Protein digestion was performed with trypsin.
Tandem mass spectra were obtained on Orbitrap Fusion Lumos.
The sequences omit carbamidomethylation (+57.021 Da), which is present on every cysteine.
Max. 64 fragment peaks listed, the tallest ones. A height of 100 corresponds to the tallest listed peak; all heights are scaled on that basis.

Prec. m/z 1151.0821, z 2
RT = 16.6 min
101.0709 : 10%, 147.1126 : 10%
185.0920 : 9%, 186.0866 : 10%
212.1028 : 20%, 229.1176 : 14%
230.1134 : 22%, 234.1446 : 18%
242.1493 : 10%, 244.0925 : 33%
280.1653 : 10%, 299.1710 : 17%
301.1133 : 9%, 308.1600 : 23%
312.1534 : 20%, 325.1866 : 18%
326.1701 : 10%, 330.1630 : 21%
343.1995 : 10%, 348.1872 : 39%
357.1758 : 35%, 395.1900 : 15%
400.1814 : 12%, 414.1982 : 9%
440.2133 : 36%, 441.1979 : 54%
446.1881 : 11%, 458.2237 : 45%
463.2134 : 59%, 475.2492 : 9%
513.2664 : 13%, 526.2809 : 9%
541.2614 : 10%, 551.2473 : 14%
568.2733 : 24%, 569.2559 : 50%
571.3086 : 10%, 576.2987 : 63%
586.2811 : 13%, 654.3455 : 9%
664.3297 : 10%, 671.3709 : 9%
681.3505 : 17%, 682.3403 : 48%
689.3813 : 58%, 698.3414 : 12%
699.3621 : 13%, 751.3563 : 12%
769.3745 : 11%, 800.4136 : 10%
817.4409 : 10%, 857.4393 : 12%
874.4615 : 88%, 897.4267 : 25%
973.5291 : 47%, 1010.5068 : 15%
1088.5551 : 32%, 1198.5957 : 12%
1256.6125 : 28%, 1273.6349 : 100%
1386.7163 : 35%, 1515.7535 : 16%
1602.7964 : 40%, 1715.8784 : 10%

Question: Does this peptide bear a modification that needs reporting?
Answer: No, there is none to report.

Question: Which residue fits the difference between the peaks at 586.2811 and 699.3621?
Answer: It works out to 113.0810, which fits leucine or isoleucine (L/I) (residue mass 113.0841).

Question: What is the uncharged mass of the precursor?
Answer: The neutral mass is 2300.150 Da, from (m/z − 1.00728) × 2.

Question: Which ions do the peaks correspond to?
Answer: 147.1126: y1 +K, 234.1446: y2 +S, 348.1872: y3 +N, 463.2134: y4 +D, 576.2987: y5 +L, 689.3813: y6 +L, 817.4409: y7 +Q, 874.4615: y8 +G, 973.5291: y9 +V, 1088.5551: y10 +D, 1273.6349: y12 +GQ, 1386.7163: y13 +I, 1515.7535: y14 +E, 1602.7964: y15 +S, 1715.8784: y16 +L, 230.1134: b2 +QT, 343.1995: b3 +L, 458.2237: b4 +D, 586.2811: b5 +Q, 699.3621: b6 +L, 446.1881: y4-17, 671.3709: y6-18, 800.4136: y7-17, 857.4393: y8-17, 1198.5957: y11-18, 1256.6125: y12-17, 212.1028: b2-18, 325.1866: b3-18, 326.1701: b3-17, 440.2133: b4-18, 441.1979: b4-17, 568.2733: b5-18, 569.2559: b5-17, 681.3505: b6-18, 682.3403: b6-17, 769.3745: b7-17, 897.4267: b8-18, 1010.5068: b9-18, 101.0709: a1, 186.0866: int. GQ, 229.1176: int. LD, 242.1493: int. QL, 244.0925: int. DQ, 299.1710: int. IGQ, 301.1133: int. GQD, 312.1534: int. TLD-18, 330.1630: int. TLD, 357.1758: int. LDQ, 400.1814: int. GQDV, 414.1982: int. IGQD

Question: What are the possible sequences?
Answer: QTLDQLSEIGQDVGQLLDNSK
Conf.: 99%

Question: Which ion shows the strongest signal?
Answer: That's y12 at m/z 1273.6349, in other words the last 12 residues (GQDVGQLLDNSK), charge 1+.

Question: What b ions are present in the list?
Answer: b2, b3, b4, b5 and b6.

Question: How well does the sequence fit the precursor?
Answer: Referenced to the computed m/z of 1151.0821, the error is 0.0 ppm.